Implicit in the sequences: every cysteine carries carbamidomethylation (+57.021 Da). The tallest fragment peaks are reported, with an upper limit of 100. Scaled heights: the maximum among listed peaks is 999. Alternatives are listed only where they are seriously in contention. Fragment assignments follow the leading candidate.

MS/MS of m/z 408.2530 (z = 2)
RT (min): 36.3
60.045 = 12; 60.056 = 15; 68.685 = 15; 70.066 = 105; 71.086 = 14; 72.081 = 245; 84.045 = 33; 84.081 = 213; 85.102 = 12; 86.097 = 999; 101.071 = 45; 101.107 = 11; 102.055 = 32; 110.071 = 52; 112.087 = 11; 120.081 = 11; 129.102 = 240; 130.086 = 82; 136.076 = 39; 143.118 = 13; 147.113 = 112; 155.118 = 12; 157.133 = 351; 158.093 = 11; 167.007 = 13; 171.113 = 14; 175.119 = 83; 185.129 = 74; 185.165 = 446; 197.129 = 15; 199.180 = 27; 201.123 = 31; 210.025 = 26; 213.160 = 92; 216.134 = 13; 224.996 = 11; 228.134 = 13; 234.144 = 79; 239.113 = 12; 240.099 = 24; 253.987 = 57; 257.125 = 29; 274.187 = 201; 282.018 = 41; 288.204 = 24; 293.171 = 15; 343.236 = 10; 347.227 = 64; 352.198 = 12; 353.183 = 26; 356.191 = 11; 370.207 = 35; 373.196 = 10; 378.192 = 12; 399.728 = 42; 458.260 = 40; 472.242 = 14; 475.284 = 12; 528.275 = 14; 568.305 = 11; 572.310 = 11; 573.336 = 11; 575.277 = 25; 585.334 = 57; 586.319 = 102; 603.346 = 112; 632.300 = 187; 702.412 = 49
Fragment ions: y(1) at 147.113, y(2) at 234.144, y(3) at 347.227, y(4) at 475.284, y(5) at 603.346, y(6) at 702.412, b(2) at 213.160, y(1)-H2O at 129.102, y(1)-NH3 at 130.086, y(2)-H2O at 216.134, y(4)-NH3 at 458.260, y(5)-H2O at 585.334, y(5)-NH3 at 586.319, y(5)-H2O^2 at 293.171, a(2) at 185.165, internal LS at 201.123, internal VQ at 228.134, internal QQ at 257.125, internal VQQ at 356.191, internal QQL at 370.207, imm(S) at 60.045, imm(V) at 72.081, imm(Q-NH3) at 84.045, imm(K-NH3) at 84.081, imm(L/I) at 86.097, imm(Q) at 101.071, imm(K) at 101.107
Potential peptides:
1. LVQQLSK	0.99
PTMs: none | Molecular formula: C36H66N10O11 | Monoisotopic mass: 814.4913 Da | Error: +0.2 ppm | Intensity explained: 65% | Backbone bonds with an ion: 6 of 6 | Taxon: Drosophila melanogaster | Neutral mass: 814.491 Da

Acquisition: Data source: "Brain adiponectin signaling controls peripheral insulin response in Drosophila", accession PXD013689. Biological source: Drosophila melanogaster. The digesting enzyme was trypsin. The instrument was Q Exactive.